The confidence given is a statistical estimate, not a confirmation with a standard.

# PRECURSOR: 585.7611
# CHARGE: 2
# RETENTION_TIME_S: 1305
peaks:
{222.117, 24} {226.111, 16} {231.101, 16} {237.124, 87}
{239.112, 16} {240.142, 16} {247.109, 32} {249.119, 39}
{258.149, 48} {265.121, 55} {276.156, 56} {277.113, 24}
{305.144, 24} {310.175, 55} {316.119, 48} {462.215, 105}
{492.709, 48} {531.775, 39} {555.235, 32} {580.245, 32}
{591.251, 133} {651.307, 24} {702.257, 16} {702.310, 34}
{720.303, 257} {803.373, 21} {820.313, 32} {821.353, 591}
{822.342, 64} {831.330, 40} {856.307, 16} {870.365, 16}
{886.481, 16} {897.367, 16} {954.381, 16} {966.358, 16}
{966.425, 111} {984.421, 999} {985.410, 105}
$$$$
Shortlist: {"SVYTEEGEEK": 0.99}
Modifications: none
Elemental formula: C49H75N11O22
Theoretical neutral mass: 1169.5088 Da
Matched intensity: 67%
Peak annotations: {"y2": 276.156, "y4": 462.215, "y5": 591.251, "y6": 720.303, "y7": 821.353, "y8": 984.421, "y8^2": 492.709, "y2-H2O": 258.149}

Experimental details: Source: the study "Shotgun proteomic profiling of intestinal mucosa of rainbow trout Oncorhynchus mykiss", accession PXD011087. The sample analysed here came from Oncorhynchus mykiss. Recorded for this sample: material: posterior intestinal mucosa; treatment: Yersinia ruckeri biotype 1 (CSF007-82) bath exposure; time: 3 days post exposure; extract: FASP tryptic digest. enzyme=trypsin. Instrument used: TripleTOF 5600.